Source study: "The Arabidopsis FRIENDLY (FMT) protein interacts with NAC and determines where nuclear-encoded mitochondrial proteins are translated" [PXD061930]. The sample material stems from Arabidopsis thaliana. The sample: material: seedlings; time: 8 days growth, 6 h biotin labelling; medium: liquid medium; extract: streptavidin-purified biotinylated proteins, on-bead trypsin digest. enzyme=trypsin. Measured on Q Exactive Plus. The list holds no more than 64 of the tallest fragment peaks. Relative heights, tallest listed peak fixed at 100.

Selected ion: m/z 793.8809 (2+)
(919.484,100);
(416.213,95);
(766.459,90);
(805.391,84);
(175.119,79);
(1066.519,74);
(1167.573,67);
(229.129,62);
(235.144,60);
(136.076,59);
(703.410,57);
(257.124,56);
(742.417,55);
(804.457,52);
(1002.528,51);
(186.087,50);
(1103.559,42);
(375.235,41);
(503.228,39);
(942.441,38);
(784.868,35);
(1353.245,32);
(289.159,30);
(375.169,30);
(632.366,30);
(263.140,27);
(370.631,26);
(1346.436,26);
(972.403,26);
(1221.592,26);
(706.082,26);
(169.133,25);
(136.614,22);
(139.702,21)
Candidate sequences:
1) AGGAYTM(+15.99)N(+0.98)TASAVTVR [confident, 99%]
PTMs: oxidation on M7 and deamidation on N8
Chemical formula: C65H107N19O25S
Calculated mass: 1585.7406 Da
Precursor mass error: +4.2 ppm
Intensity explained: 52%
Cleavages seen: 10 of 15
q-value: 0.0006
Residues the ladder does not order: A1-G3, S11-V13, T14-V15
Identified fragments: 175.119 -> y(1); 375.235 -> y(3); 632.366 -> y(6); 703.410 -> y(7); 804.457 -> y(8); 919.484 -> y(9); 1066.519 -> y(10); 1167.573 -> y(11); 186.087 -> b(3); 257.124 -> b(4); 1002.528 -> y(10)-CH4SO; 503.228 -> b(6)-H2O; 229.129 -> a(4); 784.868 -> precursor-H2O^2+; 136.076 -> Imm-Y